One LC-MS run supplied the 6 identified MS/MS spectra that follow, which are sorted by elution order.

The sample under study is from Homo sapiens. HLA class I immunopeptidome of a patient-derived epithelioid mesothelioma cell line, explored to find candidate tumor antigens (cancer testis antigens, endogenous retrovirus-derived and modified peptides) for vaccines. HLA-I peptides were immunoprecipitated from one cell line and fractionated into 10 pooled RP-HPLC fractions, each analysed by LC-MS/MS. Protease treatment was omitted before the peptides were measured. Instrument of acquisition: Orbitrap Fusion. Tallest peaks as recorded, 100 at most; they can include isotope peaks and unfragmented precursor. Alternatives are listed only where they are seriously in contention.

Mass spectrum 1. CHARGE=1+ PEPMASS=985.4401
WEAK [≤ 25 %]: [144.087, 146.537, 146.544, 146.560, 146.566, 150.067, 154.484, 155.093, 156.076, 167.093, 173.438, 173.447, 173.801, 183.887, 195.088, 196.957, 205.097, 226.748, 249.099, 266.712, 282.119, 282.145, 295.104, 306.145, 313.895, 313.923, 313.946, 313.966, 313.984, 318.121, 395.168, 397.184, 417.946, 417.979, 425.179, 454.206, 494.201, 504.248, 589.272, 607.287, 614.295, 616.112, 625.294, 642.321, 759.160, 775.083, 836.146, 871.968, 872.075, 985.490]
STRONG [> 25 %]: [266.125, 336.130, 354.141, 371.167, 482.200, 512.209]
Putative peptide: SEHQPTTW
Est. probability: 0.95
Lower-ranked matches: none in contention
Mass error: +2.8 ppm | Share of listed intensity explained: 31% | Precursor neutral mass: 984.433 Da | Order not fixed by the main ion series: S1-H3, P5-T6
Fragment matches: 205.097 y(1), 306.145 y(2), 354.141 b(3), 395.168 internal-EHQ, 454.206 a(4), 482.200 b(4), 504.248 y(4), 614.295 y(5)-H2O

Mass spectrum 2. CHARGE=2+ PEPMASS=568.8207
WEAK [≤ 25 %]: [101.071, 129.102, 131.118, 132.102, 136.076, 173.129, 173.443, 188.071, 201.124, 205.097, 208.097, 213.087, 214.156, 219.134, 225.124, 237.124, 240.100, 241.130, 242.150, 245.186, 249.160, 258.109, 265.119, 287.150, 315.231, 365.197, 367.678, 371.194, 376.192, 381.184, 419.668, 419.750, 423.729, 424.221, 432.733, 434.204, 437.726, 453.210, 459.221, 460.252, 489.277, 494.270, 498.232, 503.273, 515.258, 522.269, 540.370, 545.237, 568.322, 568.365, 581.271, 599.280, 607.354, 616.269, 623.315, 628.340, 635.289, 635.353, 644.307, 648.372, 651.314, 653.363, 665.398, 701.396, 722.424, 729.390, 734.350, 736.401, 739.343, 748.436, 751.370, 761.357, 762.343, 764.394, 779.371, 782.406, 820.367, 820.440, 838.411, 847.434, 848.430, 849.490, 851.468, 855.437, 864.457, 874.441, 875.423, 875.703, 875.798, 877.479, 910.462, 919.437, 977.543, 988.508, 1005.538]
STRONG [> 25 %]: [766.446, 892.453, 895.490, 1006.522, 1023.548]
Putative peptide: IQETRTYLL
Est. probability: 0.99
Lower-ranked matches: none in contention
Mass error: +2.7 ppm | Share of listed intensity explained: 70% | From protein: Spectrin alpha chain, non-erythrocytic 1 (SPTAN1, Q13813) | Protein's organism: Homo sapiens | Precursor neutral mass: 1135.627 Da | Order not fixed by the main ion series: none
Fragment matches: 101.071 Q immonium, 132.102 y(1), 136.076 Y immonium, 214.156 a(2), 225.124 b(2)-NH3, 237.124 internal-TY-CO, 240.100 internal-QE-H2O, 242.150 b(2), 245.186 y(2), 258.109 internal-QE, 265.119 internal-TY, 365.197 b(6)++, 371.194 b(3), 437.726 b(7)-H2O++, 494.270 b(8)-H2O++, 503.273 b(8)++, 515.258 internal-QETR, 522.269 internal-TRTY, 628.340 b(5), 648.372 y(5)-NH3, 665.398 y(5), 701.396 a(6), 729.390 b(6), 748.436 y(6)-H2O, 766.446 y(6), 864.457 a(7), 874.441 b(7)-H2O, 875.423 b(7)-NH3, 877.479 y(7)-H2O, 892.453 b(7), 895.490 y(7), 977.543 a(8), 988.508 b(8)-NH3, 1005.538 b(8), 1006.522 y(8)-NH3, 1023.548 y(8)

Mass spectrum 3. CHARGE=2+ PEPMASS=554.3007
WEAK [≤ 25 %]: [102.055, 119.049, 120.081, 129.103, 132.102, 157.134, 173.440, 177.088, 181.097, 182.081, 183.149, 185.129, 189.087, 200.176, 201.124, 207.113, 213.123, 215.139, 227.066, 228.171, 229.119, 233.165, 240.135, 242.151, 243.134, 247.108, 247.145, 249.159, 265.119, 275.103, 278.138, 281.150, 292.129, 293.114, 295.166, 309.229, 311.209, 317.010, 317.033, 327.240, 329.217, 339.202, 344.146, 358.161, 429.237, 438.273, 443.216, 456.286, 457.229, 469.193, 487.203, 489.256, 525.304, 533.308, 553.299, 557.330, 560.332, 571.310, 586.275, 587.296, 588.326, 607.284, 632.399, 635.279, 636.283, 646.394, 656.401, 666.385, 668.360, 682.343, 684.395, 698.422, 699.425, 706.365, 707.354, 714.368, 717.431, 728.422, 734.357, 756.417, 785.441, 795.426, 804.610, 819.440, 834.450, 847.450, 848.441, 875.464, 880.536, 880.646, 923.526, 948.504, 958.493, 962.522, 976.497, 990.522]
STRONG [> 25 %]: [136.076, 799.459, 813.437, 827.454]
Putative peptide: KVVEDIEYL
Est. probability: 0.99
Lower-ranked matches: none in contention
Mass error: +0.8 ppm | Share of listed intensity explained: 43% | From protein: NADH dehydrogenase [ubiquinone] 1 alpha subcomplex subunit 10, mitochondrial (NDUFA10, O95299) | Protein's organism: Homo sapiens | Precursor neutral mass: 1106.587 Da | Order not fixed by the main ion series: K1-V2
Fragment matches: 102.055 E immonium, 132.102 y(1), 136.076 Y immonium, 200.176 a(2), 228.171 b(2), 295.166 y(2), 309.229 b(3)-H2O, 327.240 b(3), 344.146 internal-VED, 358.161 internal-EDI, 438.273 b(4)-H2O, 443.216 internal-VVED, 456.286 b(4), 457.229 internal-VEDI, 487.203 internal-EDIE, 571.310 b(5), 656.401 a(6), 666.385 b(6)-H2O, 684.395 b(6), 785.441 a(7), 795.426 b(7)-H2O, 813.437 b(7), 948.504 a(8), 958.493 b(8)-H2O, 976.497 b(8)

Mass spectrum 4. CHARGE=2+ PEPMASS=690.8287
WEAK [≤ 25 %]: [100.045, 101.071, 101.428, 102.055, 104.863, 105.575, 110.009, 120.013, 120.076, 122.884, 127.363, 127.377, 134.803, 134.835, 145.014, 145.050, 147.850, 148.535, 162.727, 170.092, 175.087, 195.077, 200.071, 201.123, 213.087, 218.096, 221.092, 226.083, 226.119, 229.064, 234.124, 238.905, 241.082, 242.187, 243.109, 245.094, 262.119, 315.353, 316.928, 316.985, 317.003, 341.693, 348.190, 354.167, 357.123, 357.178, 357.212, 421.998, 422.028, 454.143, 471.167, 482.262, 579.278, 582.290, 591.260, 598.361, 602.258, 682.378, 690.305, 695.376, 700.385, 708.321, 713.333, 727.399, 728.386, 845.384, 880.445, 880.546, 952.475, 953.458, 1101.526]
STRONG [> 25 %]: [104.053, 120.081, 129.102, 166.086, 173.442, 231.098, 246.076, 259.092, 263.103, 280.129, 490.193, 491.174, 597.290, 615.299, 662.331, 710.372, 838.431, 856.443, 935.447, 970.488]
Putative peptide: EELKDIQNMNF
Est. probability: 0.99
Lower-ranked matches: none in contention
Mass error: +2.7 ppm | Share of listed intensity explained: 53% | From protein: Kinectin (KTN1, Q86UP2) | Protein's organism: Homo sapiens | Precursor neutral mass: 1379.643 Da | Order not fixed by the main ion series: L3-D5
Fragment matches: 101.071 Q immonium, 102.055 a(1), 104.053 M immonium, 120.081 F immonium, 166.086 y(1), 231.098 a(2), 241.082 b(2)-H2O, 242.187 internal-LK, 243.109 internal-QN, 259.092 b(2), 262.119 y(2)-H2O, 263.103 y(2)-NH3, 280.129 y(2), 354.167 b(3)-H2O, 357.178 internal-DIQ, 357.212 internal-LKD, 482.262 b(4)-H2O, 597.290 b(5)-H2O, 615.299 b(5), 700.385 a(6), 710.372 b(6)-H2O, 728.386 b(6), 838.431 b(7)-H2O, 856.443 b(7), 952.475 b(8)-H2O, 953.458 b(8)-NH3, 970.488 b(8), 1101.526 b(9)

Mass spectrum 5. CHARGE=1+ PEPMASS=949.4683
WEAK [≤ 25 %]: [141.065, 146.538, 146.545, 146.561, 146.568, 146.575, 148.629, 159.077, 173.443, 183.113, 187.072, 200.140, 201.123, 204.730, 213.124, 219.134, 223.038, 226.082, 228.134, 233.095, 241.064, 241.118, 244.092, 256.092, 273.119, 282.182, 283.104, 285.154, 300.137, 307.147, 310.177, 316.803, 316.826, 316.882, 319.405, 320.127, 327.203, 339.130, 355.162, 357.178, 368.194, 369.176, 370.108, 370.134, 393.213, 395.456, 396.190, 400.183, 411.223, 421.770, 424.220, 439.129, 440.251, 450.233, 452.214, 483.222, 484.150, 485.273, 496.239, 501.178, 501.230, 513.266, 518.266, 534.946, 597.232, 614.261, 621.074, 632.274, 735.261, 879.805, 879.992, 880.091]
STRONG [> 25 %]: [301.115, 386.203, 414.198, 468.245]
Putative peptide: GENLVSMTV
Est. probability: 0.95
Lower-ranked matches: none in contention
Mass error: +2.5 ppm | Share of listed intensity explained: 45% | Precursor neutral mass: 948.461 Da | Order not fixed by the main ion series: G1-E2, S6-M7, T8-V9
Fragment matches: 159.077 a(2), 187.072 b(2), 201.123 y(2)-H2O, 219.134 y(2), 273.119 a(3), 301.115 b(3), 320.127 internal-SMT, 327.203 internal-NLV, 357.178 internal-ENL, 386.203 a(4), 396.190 b(4)-H2O, 414.198 b(4), 485.273 a(5), 496.239 b(5)-NH3, 513.266 b(5), 518.266 y(5)-H2O

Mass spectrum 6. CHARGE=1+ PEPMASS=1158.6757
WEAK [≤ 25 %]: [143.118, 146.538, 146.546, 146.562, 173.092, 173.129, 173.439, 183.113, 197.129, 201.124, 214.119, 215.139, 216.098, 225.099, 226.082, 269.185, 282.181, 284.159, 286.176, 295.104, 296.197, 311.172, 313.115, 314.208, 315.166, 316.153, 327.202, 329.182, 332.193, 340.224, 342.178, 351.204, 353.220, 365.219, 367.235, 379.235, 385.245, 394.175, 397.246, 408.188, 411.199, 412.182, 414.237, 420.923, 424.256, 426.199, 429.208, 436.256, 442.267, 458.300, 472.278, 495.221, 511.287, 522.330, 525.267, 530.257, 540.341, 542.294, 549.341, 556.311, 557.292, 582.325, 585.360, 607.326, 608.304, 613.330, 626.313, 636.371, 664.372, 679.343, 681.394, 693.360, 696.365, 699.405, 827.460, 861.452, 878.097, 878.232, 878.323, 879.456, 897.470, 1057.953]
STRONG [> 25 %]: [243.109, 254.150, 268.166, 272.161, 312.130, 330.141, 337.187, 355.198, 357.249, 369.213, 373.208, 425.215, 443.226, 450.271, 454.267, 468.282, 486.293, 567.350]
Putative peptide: ITAVTVNQSLL
Est. probability: 0.99
Lower-ranked matches: none in contention
Mass error: +2.4 ppm | Share of listed intensity explained: 20% | From protein: Keratin, type II cytoskeletal 8 (KRT8, P05787) | Protein's organism: Homo sapiens | Precursor neutral mass: 1157.668 Da | Order not fixed by the main ion series: I1-T2, S9-L11
Fragment matches: 215.139 b(2), 286.176 b(3), 314.208 y(3)-H2O, 357.249 a(4), 385.245 b(4), 442.267 y(4)-H2O, 458.300 a(5), 468.282 b(5)-H2O, 486.293 b(5), 556.311 y(5)-H2O, 557.292 y(5)-NH3, 567.350 b(6)-H2O, 585.360 b(6), 681.394 b(7)-H2O, 699.405 b(7), 827.460 b(8), 897.470 b(9)-NH3